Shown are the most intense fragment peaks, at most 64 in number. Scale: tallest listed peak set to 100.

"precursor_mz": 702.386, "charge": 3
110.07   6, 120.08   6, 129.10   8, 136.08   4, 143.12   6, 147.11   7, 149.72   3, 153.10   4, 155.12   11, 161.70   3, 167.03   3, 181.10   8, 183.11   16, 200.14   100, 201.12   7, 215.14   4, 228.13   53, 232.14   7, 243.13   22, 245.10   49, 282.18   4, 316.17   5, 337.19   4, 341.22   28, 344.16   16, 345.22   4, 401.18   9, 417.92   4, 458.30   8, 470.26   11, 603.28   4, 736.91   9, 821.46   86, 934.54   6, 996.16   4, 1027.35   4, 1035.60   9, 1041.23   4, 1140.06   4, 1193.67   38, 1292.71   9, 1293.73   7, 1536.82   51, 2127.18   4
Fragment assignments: y2 +GR 232.14; y3 +I 345.22; y4 +I 458.30; y7 +PHE 821.46; y8 +I 934.54; y9 +T 1035.60; y11 +GT 1193.67; y14 +PM[Oxidation]V 1536.82; b2 +NL 228.13; b3 +I 341.22; b4 +E 470.26; a2 200.14; internal TI 215.14; internal IE 243.13; internal PM[Oxidation] 245.10; internal VPM[Oxidation] 344.16; internal PM[Oxidation]VG 401.18; internal PM[Oxidation]VGTT 603.28; H immonium 110.07
Possible peptides: {"NLIEVPM[Oxidation]VGTTIPHEIIGR": "confident"}
Formula: C93H157N25O28S | Share of listed intensity explained: 77% | Bond coverage: 11 of 18 | From protein: Small ribosomal subunit protein uS5 (rpsE, P21467) | Taxon: Bacillus subtilis | Precursor neutral mass: 2104.136 Da | Residues whose order the peaks leave open: N1-L2, P6-V8, G9-T10, P13-E15, G18-R19

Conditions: Origin (species): Bacillus subtilis subsp. subtilis str. 168. The sample: strain: 168. Peptides were produced with trypsin as the protease. The mass spectrometer was Q Exactive.